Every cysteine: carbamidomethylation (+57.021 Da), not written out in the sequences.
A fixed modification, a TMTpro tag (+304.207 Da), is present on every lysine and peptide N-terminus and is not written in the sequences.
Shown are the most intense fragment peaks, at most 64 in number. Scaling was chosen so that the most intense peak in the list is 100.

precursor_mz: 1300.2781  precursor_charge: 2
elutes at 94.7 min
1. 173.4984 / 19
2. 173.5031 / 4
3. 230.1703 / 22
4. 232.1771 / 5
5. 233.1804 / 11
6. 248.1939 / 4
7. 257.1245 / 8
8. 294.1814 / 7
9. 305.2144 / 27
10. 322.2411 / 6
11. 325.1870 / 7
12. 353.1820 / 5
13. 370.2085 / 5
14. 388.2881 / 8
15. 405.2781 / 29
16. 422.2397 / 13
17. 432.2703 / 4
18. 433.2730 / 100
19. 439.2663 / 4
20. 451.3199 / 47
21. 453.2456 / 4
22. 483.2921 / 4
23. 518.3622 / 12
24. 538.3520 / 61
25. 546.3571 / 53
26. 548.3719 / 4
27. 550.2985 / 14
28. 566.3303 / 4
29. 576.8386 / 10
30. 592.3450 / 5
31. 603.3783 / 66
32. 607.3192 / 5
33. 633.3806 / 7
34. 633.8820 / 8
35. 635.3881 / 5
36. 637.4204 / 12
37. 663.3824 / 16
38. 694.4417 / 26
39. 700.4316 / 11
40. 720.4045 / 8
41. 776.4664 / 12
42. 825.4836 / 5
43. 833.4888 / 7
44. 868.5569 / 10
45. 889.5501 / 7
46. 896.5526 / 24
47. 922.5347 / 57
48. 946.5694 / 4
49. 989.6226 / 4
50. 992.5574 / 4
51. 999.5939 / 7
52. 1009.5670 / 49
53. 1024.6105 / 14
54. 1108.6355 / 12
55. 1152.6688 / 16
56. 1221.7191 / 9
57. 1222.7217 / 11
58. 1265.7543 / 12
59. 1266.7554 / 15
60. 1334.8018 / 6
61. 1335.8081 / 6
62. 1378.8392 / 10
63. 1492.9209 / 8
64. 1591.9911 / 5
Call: QLGPPVQQIILVSPMGVSK
Match confidence: high
Mods: only the fixed ones
Molecular formula: C106[13C]14H205N25[15N]4O31S
Error: -0.4 ppm
Explained intensity: 80%
Protein match: General vesicular transport factor p115 (Uso1, P41542)
Position in protein: 152-170
Taxon: Rattus norvegicus
Precursor neutral mass: 2598.542 Da
Matched peaks:
1. 173.4984 / 19 (none)
2. 173.5031 / 4 (none)
3. 230.1703 / 22 (none)
4. 232.1771 / 5 (none)
5. 233.1804 / 11 (none)
6. 248.1939 / 4 (none)
7. 257.1245 / 8 (int QQ)
8. 294.1814 / 7 (int PPV)
9. 305.2144 / 27 (whole tag)
10. 322.2411 / 6 (none)
11. 325.1870 / 7 (int PVQ)
12. 353.1820 / 5 (none)
13. 370.2085 / 5 (int QQI)
14. 388.2881 / 8 (none)
15. 405.2781 / 29 (a1)
16. 422.2397 / 13 (int PPVQ)
17. 432.2703 / 4 (none)
18. 433.2730 / 100 (b1)
19. 439.2663 / 4 (none)
20. 451.3199 / 47 (y1)
21. 453.2456 / 4 (int PVQQ)
22. 483.2921 / 4 (int QQII)
23. 518.3622 / 12 (a2)
24. 538.3520 / 61 (y2)
25. 546.3571 / 53 (b2)
26. 548.3719 / 4 (none)
27. 550.2985 / 14 (int PPVQQ)
28. 566.3303 / 4 (int PVQQI)
29. 576.8386 / 10 (none)
30. 592.3450 / 5 (none)
31. 603.3783 / 66 (b3)
32. 607.3192 / 5 (none)
33. 633.3806 / 7 (none)
34. 633.8820 / 8 (none)
35. 635.3881 / 5 (none)
36. 637.4204 / 12 (y3)
37. 663.3824 / 16 (int PPVQQI)
38. 694.4417 / 26 (y4)
39. 700.4316 / 11 (b4)
40. 720.4045 / 8 (none)
41. 776.4664 / 12 (none)
42. 825.4836 / 5 (y5)
43. 833.4888 / 7 (none)
44. 868.5569 / 10 (a6)
45. 889.5501 / 7 (none)
46. 896.5526 / 24 (b6)
47. 922.5347 / 57 (y6)
48. 946.5694 / 4 (none)
49. 989.6226 / 4 (none)
50. 992.5574 / 4 (none)
51. 999.5939 / 7 (none)
52. 1009.5670 / 49 (y7)
53. 1024.6105 / 14 (b7)
54. 1108.6355 / 12 (y8)
55. 1152.6688 / 16 (b8)
56. 1221.7191 / 9 (y9)
57. 1222.7217 / 11 (y9 M+1)
58. 1265.7543 / 12 (b9)
59. 1266.7554 / 15 (b9 M+1)
60. 1334.8018 / 6 (y10)
61. 1335.8081 / 6 (y10 M+1)
62. 1378.8392 / 10 (b10)
63. 1492.9209 / 8 (none)
64. 1591.9911 / 5 (none)

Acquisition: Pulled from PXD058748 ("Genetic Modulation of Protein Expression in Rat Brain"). Sample source (organism): Rattus norvegicus. Sample conditions: material: whole brain. Protein cleavage by trypsin. Acquired on Orbitrap Fusion with HCD.